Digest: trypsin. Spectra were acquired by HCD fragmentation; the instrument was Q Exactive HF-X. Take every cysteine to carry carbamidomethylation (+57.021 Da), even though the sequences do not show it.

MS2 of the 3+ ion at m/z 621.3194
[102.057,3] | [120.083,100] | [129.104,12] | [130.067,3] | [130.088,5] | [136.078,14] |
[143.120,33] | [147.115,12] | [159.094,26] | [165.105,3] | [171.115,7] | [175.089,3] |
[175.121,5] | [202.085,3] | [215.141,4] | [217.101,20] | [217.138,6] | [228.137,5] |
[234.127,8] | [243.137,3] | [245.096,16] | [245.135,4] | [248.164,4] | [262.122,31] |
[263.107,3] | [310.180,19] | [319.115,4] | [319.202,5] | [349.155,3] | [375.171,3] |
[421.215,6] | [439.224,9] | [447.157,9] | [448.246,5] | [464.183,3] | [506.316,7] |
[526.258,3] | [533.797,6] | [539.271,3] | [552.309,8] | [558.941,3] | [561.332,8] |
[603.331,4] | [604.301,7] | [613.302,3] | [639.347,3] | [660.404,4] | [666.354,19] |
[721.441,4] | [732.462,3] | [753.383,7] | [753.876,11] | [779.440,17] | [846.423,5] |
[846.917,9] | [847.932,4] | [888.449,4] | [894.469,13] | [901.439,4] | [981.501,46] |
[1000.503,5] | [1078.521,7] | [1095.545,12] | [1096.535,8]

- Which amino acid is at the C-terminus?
  Lysine (K)

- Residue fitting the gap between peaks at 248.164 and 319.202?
  Observed difference: 71.038. Matching residue: alanine (A). Residue mass: 71.037.

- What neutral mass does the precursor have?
  In daltons, 1860.936, from (m/z − 1.00728) × 3.

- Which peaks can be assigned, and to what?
  y1 +K 147.115
y2 +T 248.164
y3 +A 319.202
y4 +E 448.246
y5 +I 561.332
y6 +V 660.404
y13^2 753.383
y14^2 +W 846.423
b2 +GI 171.115
y1-H2O 129.104
y1-NH3 130.088
a2 143.120
Imm-E 102.057
Imm-W 159.094

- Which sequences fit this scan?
  GIWSEEKENEVIEATK - 0.99
Likely interfering peptide: FNSDINLEYK/2 at m/z 621.81, with b2 262.122, y2 310.180, b3 349.155, y3 439.224, b4 464.183, y4 552.309, y5 666.354, y6 779.440, y7 894.469, y8 981.501, y9 1095.545